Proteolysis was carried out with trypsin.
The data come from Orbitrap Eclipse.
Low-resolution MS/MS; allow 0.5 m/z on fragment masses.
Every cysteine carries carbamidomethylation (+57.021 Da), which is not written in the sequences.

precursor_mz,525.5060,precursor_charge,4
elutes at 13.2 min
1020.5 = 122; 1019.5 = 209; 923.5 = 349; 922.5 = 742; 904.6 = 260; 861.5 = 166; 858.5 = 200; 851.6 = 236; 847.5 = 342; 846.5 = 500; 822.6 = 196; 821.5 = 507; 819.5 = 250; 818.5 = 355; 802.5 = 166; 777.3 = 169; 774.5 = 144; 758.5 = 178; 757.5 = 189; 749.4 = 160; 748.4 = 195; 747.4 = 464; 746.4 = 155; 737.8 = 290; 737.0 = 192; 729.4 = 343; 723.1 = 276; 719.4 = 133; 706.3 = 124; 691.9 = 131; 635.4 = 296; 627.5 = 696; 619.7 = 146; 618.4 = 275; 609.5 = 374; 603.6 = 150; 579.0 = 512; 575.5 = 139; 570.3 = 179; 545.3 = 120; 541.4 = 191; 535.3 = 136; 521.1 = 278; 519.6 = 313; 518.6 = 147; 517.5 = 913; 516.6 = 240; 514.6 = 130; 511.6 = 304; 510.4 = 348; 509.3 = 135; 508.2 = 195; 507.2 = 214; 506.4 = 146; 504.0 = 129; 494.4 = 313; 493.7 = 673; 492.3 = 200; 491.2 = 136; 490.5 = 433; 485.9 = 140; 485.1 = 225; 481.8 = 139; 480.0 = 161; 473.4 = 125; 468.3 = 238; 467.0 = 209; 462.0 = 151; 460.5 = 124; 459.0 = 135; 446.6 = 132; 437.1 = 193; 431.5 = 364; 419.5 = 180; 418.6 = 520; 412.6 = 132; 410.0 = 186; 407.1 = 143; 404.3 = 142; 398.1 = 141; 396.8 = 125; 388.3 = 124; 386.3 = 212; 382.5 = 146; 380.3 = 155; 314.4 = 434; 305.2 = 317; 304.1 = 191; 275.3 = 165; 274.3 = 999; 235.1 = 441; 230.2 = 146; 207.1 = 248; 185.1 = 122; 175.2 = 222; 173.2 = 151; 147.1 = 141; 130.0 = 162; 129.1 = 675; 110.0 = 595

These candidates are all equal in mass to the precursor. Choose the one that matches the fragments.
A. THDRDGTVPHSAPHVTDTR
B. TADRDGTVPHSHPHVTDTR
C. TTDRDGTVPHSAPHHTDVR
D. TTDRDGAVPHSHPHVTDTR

TTDRDGTVPHSAPHHTDVR, choice C. The counts of b and y ions that match are 9 for A, 10 for B, 22 for C and 9 for D.

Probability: 0.99
Fragment assignments: y1 at 175.2, y2 at 274.3, y4 at 490.5, y5²⁺ at 314.4, y7 at 861.5, y7²⁺ at 431.5, y8²⁺ at 467.0, y9²⁺ at 510.4, y10²⁺ at 579.0, y11³⁺ at 418.6, b7 at 747.4, b8 at 846.5, b14²⁺ at 737.0, y4-NH3 at 473.4, b2-H2O at 185.1, b7-H2O at 729.4, y5 or y11²⁺ at 627.5, imm(H) at 110.0, b7 isotope at 748.4, b8 isotope at 847.5